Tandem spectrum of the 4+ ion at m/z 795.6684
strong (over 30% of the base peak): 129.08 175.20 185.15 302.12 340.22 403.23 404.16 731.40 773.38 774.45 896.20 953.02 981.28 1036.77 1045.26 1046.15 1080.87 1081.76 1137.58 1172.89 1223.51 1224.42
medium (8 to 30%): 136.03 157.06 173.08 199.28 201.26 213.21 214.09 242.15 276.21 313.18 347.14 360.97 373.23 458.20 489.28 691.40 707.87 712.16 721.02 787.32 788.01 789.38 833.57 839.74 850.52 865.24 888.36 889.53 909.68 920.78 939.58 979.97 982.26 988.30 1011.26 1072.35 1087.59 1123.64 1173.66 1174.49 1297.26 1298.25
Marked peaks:
m/z 175.20: y1 +R
m/z 403.23: y3 +ID
m/z 773.38: y7
m/z 731.40: y12++
m/z 896.20: y15++ +LTD
m/z 981.28: y17++ +GL
m/z 1045.26: y18++ +Q
m/z 1080.87: y19++ +A
m/z 721.02: y19+++
m/z 1137.58: y20++ +L
m/z 1172.89: y21++ +A
m/z 1223.51: y22++ +T
m/z 129.08: b2 +AG
m/z 276.21: b3 +M[Oxidation]
m/z 404.16: b5 +GA
m/z 157.06: y1-H2O
m/z 489.28: a6
m/z 136.03: immonium Y
Best candidate: AGM[Oxidation]GAIAFTALAQGLLTDRYLQKPASDIDR
Match confidence: high, 99%
Mods: oxidation on M3
Monoisotopic mass: 3178.6445 Da
Error: +0.0 ppm
From protein: Oxidoreductase, aldo/keto reductase family (MSMEI_6564, I7FNY1)
Location: 228-257
Neutral mass: 3178.644 Da
Order taken from the database: A1-G2, G4-A5, I6-F8, G14-L15, L16-D18, R19-K23, P24-D27, I28-D29

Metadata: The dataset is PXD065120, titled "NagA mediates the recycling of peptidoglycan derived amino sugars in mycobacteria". The sample was obtained from Mycolicibacterium smegmatis. Cells grown in 7H9 to OD600 0.8, lysed by lysozyme, bead-beating and sonication; proteins run briefly on SDS-PAGE, in-gel trypsin digestion; nanoLC on Orbitrap Fusion, HCD, label-free. Sample conditions: material: whole cells; medium: Middlebrook 7H9; time: mid-exponential phase (OD600 0.8); genotype: wild type. The enzyme used for digestion was trypsin. Spectrometer: Orbitrap Fusion. MS2 resolution: low (0.5 m/z tolerance).